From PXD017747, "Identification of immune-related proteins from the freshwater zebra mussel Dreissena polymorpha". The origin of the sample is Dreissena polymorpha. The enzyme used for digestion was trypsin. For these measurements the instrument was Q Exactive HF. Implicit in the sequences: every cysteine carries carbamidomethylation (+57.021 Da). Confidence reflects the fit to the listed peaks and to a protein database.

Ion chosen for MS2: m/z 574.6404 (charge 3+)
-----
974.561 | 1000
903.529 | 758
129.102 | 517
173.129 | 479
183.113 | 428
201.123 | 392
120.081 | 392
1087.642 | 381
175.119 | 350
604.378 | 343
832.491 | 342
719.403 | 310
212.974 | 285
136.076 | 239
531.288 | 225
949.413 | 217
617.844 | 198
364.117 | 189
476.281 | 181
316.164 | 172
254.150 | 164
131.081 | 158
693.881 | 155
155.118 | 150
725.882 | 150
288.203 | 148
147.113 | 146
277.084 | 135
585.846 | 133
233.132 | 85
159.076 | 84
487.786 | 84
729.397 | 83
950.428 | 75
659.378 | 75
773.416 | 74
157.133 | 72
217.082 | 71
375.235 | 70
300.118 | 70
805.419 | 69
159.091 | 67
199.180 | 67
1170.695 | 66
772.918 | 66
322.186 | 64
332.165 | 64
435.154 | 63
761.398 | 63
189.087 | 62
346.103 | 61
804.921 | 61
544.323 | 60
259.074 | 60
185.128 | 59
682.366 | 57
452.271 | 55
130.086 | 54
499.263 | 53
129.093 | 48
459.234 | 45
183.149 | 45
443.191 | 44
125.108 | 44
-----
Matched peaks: internal-SA-CO at 131.081; internal-IA-CO at 157.133; internal-SA at 159.076; a2 at 173.129; y1 at 175.119; b2-H2O at 183.113; internal-IA at 185.128; internal-TS at 189.087; b2 at 201.123; internal-SE at 217.082; b3-H2O at 254.150; internal-EM(ox)-H2O at 259.074; internal-EM(ox) at 277.084; y2 at 288.203; internal-M(ox)IA at 332.165; internal-SEM(ox) at 364.117; y3 at 375.235; internal-ASEM(ox) at 435.154; y8^2 at 452.271; y4 at 476.281; y9^2 at 487.786; y10^2 at 544.323; y11-CH4SO^2 at 585.846; y5 at 604.378; y11^2 at 617.844; y12^2 at 682.366; y13-CH4SO^2 at 693.881; y6 at 719.403; y13^2 at 725.882; y14-CH4SO^2 at 729.397; y14^2 at 761.398; y15-CH4SO^2 at 772.918; y15-CH4SO^2 isotope at 773.416; y15^2 at 804.921; y15^2 isotope at 805.419; y7 at 832.491; y8 at 903.529; y9 at 974.561; y10 at 1087.642
Peptide matches:
* LSASEM(ox)IAALN(deam)KTSLR (0.99)
Formula: C72H128N20O26S | Monoisotopic mass: 1720.9029 Da | Mass error: -2.1 ppm | Cleavages seen: 15 of 15 | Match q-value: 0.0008 | Source protein: Uncharacterized protein (DPMN_154730, A0A9D4FLN7) | Location: 516-531 | Precursor neutral mass: 1720.899 Da | Order not fixed by the main ion series: none